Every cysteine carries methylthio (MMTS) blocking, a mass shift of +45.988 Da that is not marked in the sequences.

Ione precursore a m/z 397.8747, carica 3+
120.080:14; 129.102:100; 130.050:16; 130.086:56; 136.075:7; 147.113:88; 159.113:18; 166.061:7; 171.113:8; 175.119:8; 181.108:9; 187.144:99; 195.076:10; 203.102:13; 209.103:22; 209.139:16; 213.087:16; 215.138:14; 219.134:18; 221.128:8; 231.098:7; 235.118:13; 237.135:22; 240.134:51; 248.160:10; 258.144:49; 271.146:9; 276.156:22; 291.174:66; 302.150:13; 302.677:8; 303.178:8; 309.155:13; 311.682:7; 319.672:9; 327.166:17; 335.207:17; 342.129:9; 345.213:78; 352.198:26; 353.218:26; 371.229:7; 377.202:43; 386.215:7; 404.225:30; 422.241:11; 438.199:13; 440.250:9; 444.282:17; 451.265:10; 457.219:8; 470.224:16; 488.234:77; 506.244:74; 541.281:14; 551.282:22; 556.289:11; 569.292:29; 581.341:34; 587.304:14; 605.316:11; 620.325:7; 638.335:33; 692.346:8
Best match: EKIESVETEK (firm)
Modified residues: none | Molecular formula: C50H86N12O21 | Monoisotopic mass: 1190.6030 Da | Precursor error: -0.7 ppm | Explained intensity: 43% | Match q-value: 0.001 | Protein: C2 domain-containing protein (AXG93_879s1070, A0A176WS12) | Protein's organism: Marchantia polymorpha
Fragment ions:
129.102,y1-H2O+
147.113,y1+
488.234,y4-H2O+
506.244,y4+
130.086,y1-NH3+
240.134,b2-H2O+
258.144,b2+
377.202,y3+
569.292,b5-H2O+
353.218,b3-H2O+
276.156,y2+
587.304,b5+
605.316,y5+
692.346,y6+
371.229,b3+

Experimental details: The sample material stems from Marchantia polymorpha. Digestion protease: trypsin. The fragmentation method was HCD, and the measurements were made on Orbitrap Exploris 480.